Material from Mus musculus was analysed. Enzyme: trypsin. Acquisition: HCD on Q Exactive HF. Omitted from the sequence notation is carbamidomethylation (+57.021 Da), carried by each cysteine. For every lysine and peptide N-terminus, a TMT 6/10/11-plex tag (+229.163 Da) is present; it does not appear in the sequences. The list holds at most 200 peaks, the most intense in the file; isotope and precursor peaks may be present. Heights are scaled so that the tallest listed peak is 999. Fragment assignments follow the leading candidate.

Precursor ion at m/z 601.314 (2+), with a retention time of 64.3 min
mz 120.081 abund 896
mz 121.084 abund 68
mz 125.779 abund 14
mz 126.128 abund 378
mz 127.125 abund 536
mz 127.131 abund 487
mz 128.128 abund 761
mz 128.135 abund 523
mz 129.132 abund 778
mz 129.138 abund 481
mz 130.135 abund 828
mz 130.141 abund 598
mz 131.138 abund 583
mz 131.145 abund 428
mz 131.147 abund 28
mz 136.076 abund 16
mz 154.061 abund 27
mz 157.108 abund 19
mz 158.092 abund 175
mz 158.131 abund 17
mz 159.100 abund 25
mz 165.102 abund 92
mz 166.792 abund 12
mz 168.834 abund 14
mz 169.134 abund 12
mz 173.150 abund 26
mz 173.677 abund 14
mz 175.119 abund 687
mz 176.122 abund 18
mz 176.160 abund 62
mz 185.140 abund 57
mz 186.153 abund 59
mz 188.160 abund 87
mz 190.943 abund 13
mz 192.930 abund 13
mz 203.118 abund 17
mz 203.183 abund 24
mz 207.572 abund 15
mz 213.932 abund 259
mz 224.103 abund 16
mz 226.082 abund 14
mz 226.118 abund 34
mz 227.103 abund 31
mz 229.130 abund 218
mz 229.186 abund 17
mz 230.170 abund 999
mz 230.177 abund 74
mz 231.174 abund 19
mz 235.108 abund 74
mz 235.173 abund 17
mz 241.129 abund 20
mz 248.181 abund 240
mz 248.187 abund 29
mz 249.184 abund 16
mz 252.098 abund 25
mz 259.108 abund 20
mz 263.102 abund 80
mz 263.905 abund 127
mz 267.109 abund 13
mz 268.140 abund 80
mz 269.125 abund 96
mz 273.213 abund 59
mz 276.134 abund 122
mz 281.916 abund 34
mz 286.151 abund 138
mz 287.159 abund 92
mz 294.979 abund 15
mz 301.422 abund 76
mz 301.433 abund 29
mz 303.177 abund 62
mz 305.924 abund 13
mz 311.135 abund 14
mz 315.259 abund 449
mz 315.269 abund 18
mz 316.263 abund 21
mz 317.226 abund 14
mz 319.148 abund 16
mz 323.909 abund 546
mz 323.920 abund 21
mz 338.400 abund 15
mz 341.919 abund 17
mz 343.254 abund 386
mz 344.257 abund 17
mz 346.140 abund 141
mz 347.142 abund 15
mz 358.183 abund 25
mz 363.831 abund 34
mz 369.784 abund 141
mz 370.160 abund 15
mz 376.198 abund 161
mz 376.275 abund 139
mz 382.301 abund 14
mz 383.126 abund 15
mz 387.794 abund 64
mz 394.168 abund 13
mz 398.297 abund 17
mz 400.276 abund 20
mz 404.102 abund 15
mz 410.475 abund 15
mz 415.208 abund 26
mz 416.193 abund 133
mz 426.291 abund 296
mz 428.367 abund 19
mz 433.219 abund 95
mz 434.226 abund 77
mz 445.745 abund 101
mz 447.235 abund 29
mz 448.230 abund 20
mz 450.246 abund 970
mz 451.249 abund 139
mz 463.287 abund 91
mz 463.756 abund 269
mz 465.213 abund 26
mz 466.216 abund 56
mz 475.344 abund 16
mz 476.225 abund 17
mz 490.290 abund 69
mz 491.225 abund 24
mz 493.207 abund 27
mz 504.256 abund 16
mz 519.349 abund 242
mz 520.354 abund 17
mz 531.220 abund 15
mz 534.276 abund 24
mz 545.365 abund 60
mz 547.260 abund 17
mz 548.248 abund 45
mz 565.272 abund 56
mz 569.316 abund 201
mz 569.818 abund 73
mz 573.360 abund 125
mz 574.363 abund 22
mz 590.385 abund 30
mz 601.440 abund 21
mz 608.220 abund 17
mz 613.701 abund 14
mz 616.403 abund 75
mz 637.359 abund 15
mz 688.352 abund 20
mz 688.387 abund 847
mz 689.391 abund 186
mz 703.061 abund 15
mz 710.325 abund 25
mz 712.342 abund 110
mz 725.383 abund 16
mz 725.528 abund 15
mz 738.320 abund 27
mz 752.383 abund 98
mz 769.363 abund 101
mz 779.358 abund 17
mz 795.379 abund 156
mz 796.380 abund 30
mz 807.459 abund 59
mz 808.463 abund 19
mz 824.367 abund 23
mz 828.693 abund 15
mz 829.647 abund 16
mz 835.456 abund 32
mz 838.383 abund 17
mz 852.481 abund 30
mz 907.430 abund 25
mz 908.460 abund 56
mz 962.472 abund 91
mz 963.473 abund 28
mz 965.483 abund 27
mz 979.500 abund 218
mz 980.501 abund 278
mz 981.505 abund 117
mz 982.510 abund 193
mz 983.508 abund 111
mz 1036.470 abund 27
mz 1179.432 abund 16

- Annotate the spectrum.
  230.17  cleaved tag
450.25  y3
120.08  Imm-F
688.39  b4-CH4SO
130.14  reporter ion
129.13  reporter ion
128.13  reporter ion
175.12  y1
130.14  reporter ion
131.14  reporter ion
127.13  reporter ion
128.14  reporter ion
127.13  reporter ion
129.14  reporter ion
315.26  a1
131.15  reporter ion
343.25  b1
126.13  reporter ion
426.29  b2-CH4SO
569.32  p-CH4SO^2
689.39  b4-CH4SO M+1
158.09  y1-NH3
795.38  y6-CH4SO
451.25  y3 M+1
286.15  y2-NH3
573.36  b3-CH4SO
712.34  y5
752.38  b4
433.22  y3-NH3
569.82  p-CH4SO^2 M+1
490.29  b2
121.08  Imm-F M+1
303.18  y2
565.27  y4
548.25  y4-NH3
835.46  b5-CH4SO
796.38  y6-CH4SO M+1
131.15  reporter ion
574.36  b3-CH4SO M+1
316.26  a1 M+1
157.11  y1-H2O
231.17  cleaved tag M+1
176.12  y1 M+1
344.26  b1 M+1
547.26  y4-H2O
637.36  b3

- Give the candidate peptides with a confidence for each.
  LM[+15.9949]FDFQR
Confidence: 0.99

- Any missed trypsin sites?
  There are none.